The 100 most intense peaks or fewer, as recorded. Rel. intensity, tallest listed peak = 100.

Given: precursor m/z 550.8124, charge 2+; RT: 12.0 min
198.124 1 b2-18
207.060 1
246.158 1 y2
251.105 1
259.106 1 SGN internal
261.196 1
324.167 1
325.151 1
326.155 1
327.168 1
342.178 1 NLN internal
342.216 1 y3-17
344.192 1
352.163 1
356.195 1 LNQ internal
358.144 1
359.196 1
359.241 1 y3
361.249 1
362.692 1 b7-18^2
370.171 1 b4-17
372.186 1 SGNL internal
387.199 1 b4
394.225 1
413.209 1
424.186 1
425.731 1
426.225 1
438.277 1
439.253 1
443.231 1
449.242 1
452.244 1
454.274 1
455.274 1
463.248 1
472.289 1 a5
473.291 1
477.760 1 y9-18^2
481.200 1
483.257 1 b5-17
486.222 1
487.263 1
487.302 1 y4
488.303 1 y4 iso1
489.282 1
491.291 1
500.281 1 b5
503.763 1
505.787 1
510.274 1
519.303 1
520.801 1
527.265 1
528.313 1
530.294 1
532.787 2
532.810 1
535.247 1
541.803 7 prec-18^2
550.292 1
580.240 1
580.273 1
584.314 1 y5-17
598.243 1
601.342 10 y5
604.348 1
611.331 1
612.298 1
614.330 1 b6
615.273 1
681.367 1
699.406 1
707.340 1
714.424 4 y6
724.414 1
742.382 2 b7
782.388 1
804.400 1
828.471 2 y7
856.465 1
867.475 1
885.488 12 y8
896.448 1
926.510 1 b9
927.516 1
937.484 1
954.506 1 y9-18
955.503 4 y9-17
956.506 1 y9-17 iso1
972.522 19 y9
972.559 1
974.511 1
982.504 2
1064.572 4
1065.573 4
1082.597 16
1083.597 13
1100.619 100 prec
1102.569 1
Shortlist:
- KSGNLNQLAR (prob. 99%)
Modified residues: none | Chemical formula: C45H81N17O15 | Calculated mass: 1099.6098 Da | Precursor error: +0.4 ppm | Matched intensity: 71% | Protein: Peptidyl-prolyl cis-trans isomerase, hypothetical (BruAb1_0703, Q57E56) | Measured neutral mass: 1099.610 Da | Order taken from the database: none

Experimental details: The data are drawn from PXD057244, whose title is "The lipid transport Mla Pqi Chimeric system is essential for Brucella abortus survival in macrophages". This sample is of Brucella abortus origin. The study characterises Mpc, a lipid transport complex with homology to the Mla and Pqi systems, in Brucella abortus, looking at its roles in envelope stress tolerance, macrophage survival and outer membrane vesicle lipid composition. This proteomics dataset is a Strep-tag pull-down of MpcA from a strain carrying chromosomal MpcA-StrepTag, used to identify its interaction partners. Sample conditions: material: cell lysate; extract: Strep-tag affinity pull-down of MpcA (MagStrep XT beads). Cleaved with trypsin. Instrument = timsTOF Pro.